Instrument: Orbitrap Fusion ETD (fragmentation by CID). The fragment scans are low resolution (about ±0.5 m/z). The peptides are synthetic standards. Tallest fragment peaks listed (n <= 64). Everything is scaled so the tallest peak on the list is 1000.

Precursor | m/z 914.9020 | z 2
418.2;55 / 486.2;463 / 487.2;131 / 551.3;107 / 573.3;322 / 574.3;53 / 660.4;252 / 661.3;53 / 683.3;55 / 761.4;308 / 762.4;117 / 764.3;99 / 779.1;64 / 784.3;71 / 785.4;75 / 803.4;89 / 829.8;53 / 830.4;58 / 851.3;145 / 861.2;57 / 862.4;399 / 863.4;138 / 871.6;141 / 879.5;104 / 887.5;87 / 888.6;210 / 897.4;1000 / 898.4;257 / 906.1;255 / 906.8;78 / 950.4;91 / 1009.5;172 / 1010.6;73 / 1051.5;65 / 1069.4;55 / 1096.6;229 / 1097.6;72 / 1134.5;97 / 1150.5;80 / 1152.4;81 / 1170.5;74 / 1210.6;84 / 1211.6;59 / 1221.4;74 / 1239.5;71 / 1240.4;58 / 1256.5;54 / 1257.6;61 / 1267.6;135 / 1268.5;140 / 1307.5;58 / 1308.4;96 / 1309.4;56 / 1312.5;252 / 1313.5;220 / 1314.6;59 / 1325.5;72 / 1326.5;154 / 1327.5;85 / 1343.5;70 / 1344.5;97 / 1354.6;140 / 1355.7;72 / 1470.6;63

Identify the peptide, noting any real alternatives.
GNTSDSGNSFTTSSPQNK
Match probability: 99%

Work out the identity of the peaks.
- 486.2: y4
- 862.4: y8
- 573.3: y5
- 761.4: y7
- 906.1: prec-H2O(2+)
- 660.4: y6
- 1096.6: y10
- 1009.5: y9
- 1326.5: b14-NH3
- 1354.6: y13
- 863.4: y8+i
- 1267.6: y12
- 487.2: y4+i
- 762.4: y7+i
- 950.4: b10-NH3
- 1327.5: b14-NH3+i
- 1210.6: y11
- 1152.4: b12-NH3
- 1010.6: y9+i
- 1097.6: y10+i
- 1355.7: y13+i
- 1325.5: b14-H2O
- 1239.5: b13-NH3
- 1343.5: b14
- 1051.5: b11-NH3
- 1211.6: y11+i
- 1240.4: b13-NH3+i
- 1256.5: b13
- 574.3: y5+i
- 661.3: y6+i

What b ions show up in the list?
b13 and b14.